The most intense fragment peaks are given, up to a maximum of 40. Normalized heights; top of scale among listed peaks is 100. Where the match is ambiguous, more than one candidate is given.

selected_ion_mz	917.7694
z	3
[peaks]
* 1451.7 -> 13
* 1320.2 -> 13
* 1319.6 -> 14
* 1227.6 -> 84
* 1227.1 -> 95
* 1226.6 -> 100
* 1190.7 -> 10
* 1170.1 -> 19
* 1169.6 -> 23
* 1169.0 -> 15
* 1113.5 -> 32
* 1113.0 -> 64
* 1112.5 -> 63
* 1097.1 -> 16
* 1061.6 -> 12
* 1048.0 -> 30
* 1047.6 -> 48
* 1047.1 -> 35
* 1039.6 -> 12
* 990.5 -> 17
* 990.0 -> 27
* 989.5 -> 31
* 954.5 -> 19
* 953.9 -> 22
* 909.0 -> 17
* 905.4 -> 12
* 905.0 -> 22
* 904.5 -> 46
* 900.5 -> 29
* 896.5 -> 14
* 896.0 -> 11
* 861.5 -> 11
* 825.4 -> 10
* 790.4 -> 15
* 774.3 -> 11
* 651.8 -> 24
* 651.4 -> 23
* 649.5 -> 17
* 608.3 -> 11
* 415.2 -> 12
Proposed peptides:
- IWDLMDAVDDYIPTPERDTNKPF (fairly high)
Chemical formula: C124H183N29O40S
Monoisotopic mass: 2750.2898 Da
Mass error: -1.2 ppm
Explained intensity: 35%
Taxon: Sulfobacillus thermosulfidooxidans
Cleavage: one end was not made by the enzyme
Fragment assignments: 415.2 is b3, 651.4 is y11++, 774.3 is b6 or b13++, 825.4 is b14++, 904.5 is y15++, 953.9 is y16++, 989.5 is y17++, 1047.1 is y18++, 1112.5 is y19++, 1169.6 is y20++, 1226.6 is y21++, 1319.6 is y22++ or b11-H2O

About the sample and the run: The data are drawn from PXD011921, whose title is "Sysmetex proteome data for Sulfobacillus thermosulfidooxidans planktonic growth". Species sampled: Sulfobacillus thermosulfidooxidans. Conditions of this sample: strain: DSM 9293; genome: GCF_900176145.1; material: planktonic cells. Digested with trypsin. Acquisition instrument: LTQ Orbitrap Elite. The fragment scans are low resolution (about ±0.5 m/z).